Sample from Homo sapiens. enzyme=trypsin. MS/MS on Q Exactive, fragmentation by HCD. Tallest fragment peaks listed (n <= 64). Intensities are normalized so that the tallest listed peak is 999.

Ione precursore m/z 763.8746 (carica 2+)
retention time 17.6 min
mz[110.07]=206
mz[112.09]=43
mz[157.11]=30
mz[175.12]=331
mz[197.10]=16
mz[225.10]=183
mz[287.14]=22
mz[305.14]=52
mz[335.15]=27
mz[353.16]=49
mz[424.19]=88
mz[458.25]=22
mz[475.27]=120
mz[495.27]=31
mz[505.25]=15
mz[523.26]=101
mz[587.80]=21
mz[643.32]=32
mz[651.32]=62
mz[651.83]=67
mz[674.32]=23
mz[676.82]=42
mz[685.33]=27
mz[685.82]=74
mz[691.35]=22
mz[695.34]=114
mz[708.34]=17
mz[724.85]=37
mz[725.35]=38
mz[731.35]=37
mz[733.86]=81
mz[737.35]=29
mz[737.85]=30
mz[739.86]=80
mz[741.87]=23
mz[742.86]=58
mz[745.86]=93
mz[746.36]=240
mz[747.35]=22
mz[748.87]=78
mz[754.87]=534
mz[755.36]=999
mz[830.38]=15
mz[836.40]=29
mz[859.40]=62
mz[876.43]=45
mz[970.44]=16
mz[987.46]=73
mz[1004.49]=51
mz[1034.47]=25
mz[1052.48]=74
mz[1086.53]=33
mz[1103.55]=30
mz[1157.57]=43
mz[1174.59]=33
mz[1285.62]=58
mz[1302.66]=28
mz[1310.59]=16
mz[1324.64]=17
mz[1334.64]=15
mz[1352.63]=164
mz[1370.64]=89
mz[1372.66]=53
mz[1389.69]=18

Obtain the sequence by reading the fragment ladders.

The precursor at m/z 763.8746, charge 2+, has a neutral mass of 1525.735 Da.

Reading from the C-terminal end, the y series starts at water plus a proton (19.018):
y1 175.12: +156.10 = R
y ion 475.27: +300.15 = an unassigned stretch
y ion 691.35: +216.08 = tentatively D + T, or E + S, order unknown
y ion 876.43: +185.08 = tentatively A + N, or G + Q, order unknown
y ion 1004.49: +128.06 = Q
y ion 1103.55: +99.06 = V
y ion 1174.59: +71.04 = A
y ion 1302.66: +128.07 = Q
y ion 1389.69: +87.03 = S
Taking the last y ion from MH+ leaves 137.05 = H

b series, read from the N-terminus, beginning at a proton (1.007):
b2 225.10: +224.09 = tentatively H + S, order unknown
b3 353.16: +128.06 = Q
b4 424.19: +71.03 = A
b5 523.26: +99.07 = V
b6 651.32: +128.06 = Q
b7 708.34: +57.02 = G
b8 836.40: +128.06 = Q
b10 1052.48: +216.08 = tentatively D + T, or E + S, order unknown
b ion 1352.63: +300.15 = an unassigned stretch
From the last b ion up to MH+ less water: 156.10 = R

What the steps support is HSQAVQGQ<216.08><300.15>R; they leave the rest open.

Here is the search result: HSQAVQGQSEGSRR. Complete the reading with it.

The gap of 216.08 is SE, calculated 216.075.
The gap of 300.15 is GSR, calculated 300.155.
Calculated mass 1525.735 Da; observed 1525.735 Da.

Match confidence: 0.99
Peak labels: 110.07 imm(H), 112.09 imm(R-NH3), 157.11 y(1)-H2O+, 175.12 y(1)+, 197.10 a(2)+, 225.10 b(2)+, 287.14 int SQA, 335.15 b(3)-H2O+, 353.16 b(3)+, 424.19 b(4)+, 458.25 y(4)-NH3+, 475.27 y(4)+, 495.27 a(5)+, 505.25 b(5)-H2O+, 523.26 b(5)+, 587.80 y(11)++, 643.32 y(12)-NH3++, 651.32 b(6)+, 651.83 y(12)++, 674.32 y(6)-NH3+, 676.82 b(13)++, 691.35 y(6)+, 695.34 y(13)++, 708.34 b(7)+, 754.87 prec-H2O++, 755.36 prec-NH3++, 836.40 b(8)+, 859.40 y(8)-NH3+, 876.43 y(8)+, 987.46 y(9)-NH3+, 1004.49 y(9)+, 1034.47 b(10)-H2O+, 1052.48 b(10)+, 1086.53 y(10)-NH3+, 1103.55 y(10)+, 1157.57 y(11)-NH3+, 1174.59 y(11)+, 1285.62 y(12)-NH3+, 1302.66 y(12)+, 1324.64 a(13)+, 1352.63 b(13)+, 1372.66 y(13)-NH3+, 1389.69 y(13)+